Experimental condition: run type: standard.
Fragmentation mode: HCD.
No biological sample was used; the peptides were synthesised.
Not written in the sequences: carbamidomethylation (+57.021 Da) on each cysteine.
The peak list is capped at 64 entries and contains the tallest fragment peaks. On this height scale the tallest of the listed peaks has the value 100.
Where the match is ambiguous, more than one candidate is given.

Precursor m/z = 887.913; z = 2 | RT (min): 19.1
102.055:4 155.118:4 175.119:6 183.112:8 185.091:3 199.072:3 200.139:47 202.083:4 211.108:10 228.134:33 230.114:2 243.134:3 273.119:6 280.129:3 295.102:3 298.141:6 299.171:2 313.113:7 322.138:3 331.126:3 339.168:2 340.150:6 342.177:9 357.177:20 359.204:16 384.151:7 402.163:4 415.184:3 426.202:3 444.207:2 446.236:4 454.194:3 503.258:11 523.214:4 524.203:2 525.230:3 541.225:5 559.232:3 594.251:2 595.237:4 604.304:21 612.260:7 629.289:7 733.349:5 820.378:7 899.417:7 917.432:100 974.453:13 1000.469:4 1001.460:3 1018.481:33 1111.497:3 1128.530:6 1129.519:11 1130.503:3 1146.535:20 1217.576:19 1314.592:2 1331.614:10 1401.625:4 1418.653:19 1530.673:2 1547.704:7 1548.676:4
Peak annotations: y9 at 917.432 | a2 at 200.139 | y10 at 1018.481 | b2 at 228.134 | y6 at 604.304 | y11 at 1146.535 | b3 at 357.177 | y14 at 1418.653 | y12 at 1217.576 | y3 at 359.204 | y11-NH3 at 1129.519 | y5 at 503.258 | b2-NH3 at 211.108 | y13 at 1331.614 | y3-NH3 at 342.177 | internal ESN-H2O at 313.113 | y9-H2O at 899.417 | y8 at 820.378 | y15 at 1547.704 | b6 at 629.289 | b6-NH3 at 612.260 | b3-NH3 at 340.150 | internal SNA at 273.119 | y11-H2O at 1128.530 | y1 at 175.119 | b5-NH3 at 541.225 | y7 at 733.349 | Imm-E at 102.055 | y10-H2O at 1000.469 | internal SN at 202.083 | internal ESNA at 402.163 | y4 at 446.236 | y14-NH3 at 1401.625 | internal LE at 243.134 | internal PSETGS at 559.232 | internal ESN at 331.126 | internal TPSE at 415.184 | b4-H2O at 426.202 | internal PS at 185.091 | y10-NH3 at 1001.460 | y13-NH3 at 1314.592 | b4 at 444.207 | y15-NH3 at 1530.673 | internal QT at 230.114 | b3-H2O at 339.168
Matches:
- NLESNAQTPSETGSPSR | confident
Chemical formula: C70H115N23O31
Calculated mass: 1773.8129 Da
Matched intensity: 86%
Observed mass: 1773.811 Da